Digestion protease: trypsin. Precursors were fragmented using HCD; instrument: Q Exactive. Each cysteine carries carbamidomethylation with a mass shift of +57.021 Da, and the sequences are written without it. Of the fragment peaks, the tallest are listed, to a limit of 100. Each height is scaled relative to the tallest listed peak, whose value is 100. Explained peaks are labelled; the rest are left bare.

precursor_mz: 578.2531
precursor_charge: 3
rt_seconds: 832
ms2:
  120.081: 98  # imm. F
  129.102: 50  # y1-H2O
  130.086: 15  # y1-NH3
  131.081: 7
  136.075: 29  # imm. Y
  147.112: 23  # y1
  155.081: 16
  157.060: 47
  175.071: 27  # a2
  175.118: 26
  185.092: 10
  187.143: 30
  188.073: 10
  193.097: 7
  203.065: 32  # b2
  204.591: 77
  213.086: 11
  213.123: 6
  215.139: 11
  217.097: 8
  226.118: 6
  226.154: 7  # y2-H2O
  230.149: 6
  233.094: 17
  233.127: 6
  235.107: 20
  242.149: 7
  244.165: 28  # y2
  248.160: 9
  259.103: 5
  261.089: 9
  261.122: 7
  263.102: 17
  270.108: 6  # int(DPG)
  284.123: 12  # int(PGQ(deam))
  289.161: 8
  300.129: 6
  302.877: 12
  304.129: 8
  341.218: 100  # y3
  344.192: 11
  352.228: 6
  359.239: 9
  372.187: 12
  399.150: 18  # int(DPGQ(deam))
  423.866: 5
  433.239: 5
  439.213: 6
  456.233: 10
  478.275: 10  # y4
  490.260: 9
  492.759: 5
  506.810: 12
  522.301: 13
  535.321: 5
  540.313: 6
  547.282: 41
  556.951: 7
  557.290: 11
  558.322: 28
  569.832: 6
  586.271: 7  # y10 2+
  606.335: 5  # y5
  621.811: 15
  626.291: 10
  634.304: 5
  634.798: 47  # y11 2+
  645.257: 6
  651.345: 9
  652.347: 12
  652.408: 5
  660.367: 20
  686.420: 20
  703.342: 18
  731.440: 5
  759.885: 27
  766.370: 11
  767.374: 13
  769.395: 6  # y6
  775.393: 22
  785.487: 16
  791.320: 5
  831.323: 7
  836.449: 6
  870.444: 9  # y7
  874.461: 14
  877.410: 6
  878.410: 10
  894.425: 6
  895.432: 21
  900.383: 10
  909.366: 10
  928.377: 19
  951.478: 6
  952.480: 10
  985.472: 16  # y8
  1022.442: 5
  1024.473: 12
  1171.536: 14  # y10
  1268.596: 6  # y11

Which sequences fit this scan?
SDFDPGQ(deam)DTYQHPPK (very strong)

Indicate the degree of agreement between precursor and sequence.
The calculated m/z equals 578.2532; accordingly, the error equals -0.1 ppm.